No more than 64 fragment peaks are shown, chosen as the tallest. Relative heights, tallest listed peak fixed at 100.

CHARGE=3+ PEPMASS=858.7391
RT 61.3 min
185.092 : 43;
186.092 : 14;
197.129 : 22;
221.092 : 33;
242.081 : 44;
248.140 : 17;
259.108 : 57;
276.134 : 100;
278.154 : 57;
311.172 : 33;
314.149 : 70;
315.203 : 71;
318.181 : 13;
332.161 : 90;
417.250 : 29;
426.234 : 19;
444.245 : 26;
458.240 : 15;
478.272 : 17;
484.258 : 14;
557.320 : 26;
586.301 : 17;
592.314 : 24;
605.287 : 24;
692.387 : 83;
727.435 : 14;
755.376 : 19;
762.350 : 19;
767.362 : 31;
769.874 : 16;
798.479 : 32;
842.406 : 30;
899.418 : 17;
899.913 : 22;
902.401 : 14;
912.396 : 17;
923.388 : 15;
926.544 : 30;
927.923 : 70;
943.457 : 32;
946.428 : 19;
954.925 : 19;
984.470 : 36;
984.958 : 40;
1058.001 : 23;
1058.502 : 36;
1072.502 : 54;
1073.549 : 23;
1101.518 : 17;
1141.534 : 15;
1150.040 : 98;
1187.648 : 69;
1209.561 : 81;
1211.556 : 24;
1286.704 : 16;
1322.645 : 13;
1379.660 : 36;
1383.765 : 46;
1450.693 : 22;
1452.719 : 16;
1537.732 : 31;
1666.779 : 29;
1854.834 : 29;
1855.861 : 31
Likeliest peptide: FQPSFLGMESAGIHETSYNSIMK [very high]
Modified residues: none; Molecular formula: C114H172N28O36S2; Theoretical neutral mass: 2573.1930 Da; Precursor mass error: +0.9 ppm; Backbone bonds with an ion: 19 of 22; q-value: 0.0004; Neutral mass: 2573.195 Da; Order not shown by the fragments: F1-Q2, S20-I21, M22-K23
Assignments:
278.154  y2
478.272  y4
592.314  y5
755.376  y6
842.406  y7
943.457  y8
1072.502  y9
1209.561  y10
605.287  y10++
1322.645  y11
1379.660  y12
1450.693  y13
1537.732  y14
1666.779  y15
899.418  y16++
1854.834  y17
927.923  y17++
984.470  y18++
1058.001  y19++
1101.518  y20++
1150.040  y21++
276.134  b2
1141.534  y21-NH3++
259.108  b2-NH3
248.140  a2
185.092  internal PS
314.149  internal PSF-H2O
318.181  internal FLG
332.161  internal PSF
899.913  y16++ 13C
1058.502  y19++ 13C

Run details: enzyme=trypsin. The fragmentation method was HCD.